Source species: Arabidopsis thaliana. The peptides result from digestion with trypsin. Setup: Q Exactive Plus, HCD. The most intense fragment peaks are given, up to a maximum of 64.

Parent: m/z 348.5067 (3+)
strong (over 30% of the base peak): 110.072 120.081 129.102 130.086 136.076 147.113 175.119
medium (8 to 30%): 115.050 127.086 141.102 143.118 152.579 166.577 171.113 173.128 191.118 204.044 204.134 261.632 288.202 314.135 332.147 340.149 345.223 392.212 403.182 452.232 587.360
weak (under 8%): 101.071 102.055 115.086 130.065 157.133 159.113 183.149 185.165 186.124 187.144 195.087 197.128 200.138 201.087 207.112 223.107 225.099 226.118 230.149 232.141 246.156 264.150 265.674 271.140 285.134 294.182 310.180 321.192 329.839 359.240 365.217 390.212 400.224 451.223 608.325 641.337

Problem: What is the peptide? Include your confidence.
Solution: HGHAFEAFK
Probability correct: 0.99

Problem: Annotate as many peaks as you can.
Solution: 102.055: imm. E; 110.072: imm. H; 120.081: imm. F; 129.102: y(1)-H2O; 130.086: y(1)-NH3; 147.113: y(1); 166.577: b(3)++; 195.087: b(2); 294.182: y(2); 314.135: b(3)-H2O; 332.147: b(3); 340.149: b(6)++; 365.217: y(3); 403.182: b(4); 641.337: y(5)